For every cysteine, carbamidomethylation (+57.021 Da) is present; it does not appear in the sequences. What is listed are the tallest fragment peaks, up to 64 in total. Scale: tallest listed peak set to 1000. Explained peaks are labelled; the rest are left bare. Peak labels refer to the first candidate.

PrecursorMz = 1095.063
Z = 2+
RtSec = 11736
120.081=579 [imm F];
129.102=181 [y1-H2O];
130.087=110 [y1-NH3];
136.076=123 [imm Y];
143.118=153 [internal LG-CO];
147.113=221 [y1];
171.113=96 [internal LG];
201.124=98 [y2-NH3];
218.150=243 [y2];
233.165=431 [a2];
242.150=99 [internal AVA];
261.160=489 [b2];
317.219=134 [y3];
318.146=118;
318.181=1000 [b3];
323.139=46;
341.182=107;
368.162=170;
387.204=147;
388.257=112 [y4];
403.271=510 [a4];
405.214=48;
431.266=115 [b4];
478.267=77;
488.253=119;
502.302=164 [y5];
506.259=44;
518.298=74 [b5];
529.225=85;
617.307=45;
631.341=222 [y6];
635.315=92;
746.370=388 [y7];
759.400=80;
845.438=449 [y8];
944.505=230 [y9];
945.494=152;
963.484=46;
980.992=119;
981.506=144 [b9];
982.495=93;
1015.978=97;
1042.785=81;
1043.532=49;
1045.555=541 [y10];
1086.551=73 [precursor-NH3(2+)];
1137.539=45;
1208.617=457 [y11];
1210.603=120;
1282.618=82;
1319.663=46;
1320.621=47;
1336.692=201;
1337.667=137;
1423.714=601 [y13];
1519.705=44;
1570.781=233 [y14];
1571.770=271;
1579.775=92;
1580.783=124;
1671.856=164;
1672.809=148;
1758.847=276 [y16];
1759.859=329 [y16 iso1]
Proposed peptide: FLGISTFSQYTVVDENAVAK
Estimated confidence: 0.99
PTMs: none | Molecular formula: C100H153N23O32 | Theoretical neutral mass: 2188.1052 Da | Explained intensity: 73% | Bonds covered: 17 of 19 | Taxon: Homo sapiens | Order taken from the database: F1-L2, S8-Q9

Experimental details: Origin (species): Homo sapiens. The sample: method: Q Exactive, LC-MS/MS. The fragmentation method was HCD.